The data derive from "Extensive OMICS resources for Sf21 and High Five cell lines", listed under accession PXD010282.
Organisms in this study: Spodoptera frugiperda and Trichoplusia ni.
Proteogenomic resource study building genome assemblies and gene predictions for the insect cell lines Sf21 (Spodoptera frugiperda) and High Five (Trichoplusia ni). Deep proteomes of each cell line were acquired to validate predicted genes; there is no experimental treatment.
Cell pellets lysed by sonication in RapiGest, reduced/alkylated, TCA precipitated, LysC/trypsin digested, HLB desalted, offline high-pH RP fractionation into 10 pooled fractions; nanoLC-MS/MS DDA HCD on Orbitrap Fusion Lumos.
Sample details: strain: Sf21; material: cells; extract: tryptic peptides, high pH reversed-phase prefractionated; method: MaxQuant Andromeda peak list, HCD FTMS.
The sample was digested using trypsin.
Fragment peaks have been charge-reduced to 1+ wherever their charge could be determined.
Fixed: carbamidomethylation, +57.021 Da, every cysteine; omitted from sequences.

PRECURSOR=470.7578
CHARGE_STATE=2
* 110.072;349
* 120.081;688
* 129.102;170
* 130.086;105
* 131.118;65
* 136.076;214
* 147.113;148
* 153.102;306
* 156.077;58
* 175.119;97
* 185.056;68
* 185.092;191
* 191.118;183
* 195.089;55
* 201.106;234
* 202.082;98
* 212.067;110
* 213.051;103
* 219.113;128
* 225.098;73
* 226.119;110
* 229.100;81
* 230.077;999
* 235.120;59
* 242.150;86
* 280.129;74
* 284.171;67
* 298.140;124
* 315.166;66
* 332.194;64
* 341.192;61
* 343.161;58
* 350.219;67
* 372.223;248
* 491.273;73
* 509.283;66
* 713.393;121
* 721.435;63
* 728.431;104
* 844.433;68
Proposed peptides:
  DPPVTVNAK (90%)
Molecular formula: C41H69N11O14
Mass error: -1.6 ppm
Backbone bonds with an ion: 3 of 8
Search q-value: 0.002
Precursor neutral mass: 939.501 Da
Residues whose order the peaks leave open: D1-P2, P3-V6, N7-A8
Ion assignments:
  129.102 y1-H2O
  130.086 y1-NH3
  147.113 y1
  185.092 a2
  315.166 y3-NH3
  332.194 y3
  728.431 y7